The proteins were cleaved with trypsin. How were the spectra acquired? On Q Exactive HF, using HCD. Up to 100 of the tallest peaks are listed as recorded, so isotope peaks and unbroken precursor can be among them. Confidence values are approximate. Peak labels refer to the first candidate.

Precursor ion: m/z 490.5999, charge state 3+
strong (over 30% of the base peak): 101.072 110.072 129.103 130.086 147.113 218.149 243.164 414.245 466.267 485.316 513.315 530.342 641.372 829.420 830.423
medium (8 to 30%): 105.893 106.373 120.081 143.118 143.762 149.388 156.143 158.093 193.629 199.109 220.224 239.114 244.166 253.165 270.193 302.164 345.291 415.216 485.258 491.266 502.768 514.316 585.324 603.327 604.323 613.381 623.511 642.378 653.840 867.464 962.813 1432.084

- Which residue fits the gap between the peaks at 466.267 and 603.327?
  The spacing comes out at 137.060. That corresponds to histidine (H), residue mass 137.059.

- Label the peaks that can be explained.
  147.113 is y1 +K, 218.149 is y2 +A, 466.267 is y4 +TF, 603.327 is y5 +H, 302.164 is y5 2+, 829.420 is y7 +PE, 415.216 is y7 2+, 270.193 is b2 +LR, 414.245 is b4 +GS, 513.315 is b5 +V, 641.372 is b6 +Q, 867.464 is b8 +PE, 502.768 is b9 2+ +H, 129.103 is y1-H2O, 130.086 is y1-NH3, 253.165 is b2-NH3, 485.316 is a5, 613.381 is a6, 239.114 is int(HT), 101.072 is immonium Q, 110.072 is immonium H, 120.081 is immonium F, 514.316 is b5 iso1, 642.378 is b6 iso1, 830.423 is y7 iso1

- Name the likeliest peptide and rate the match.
  #1 LRGSVQPEHTFAK, probability 99%

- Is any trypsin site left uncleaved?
  Yes, 1: after R2.

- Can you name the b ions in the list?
  b2, b4, b5, b6, b8 and b9.

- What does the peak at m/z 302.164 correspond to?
  Peak m/z 302.164 -> y5 2+: the last 5 residues (HTFAK), charge 2+.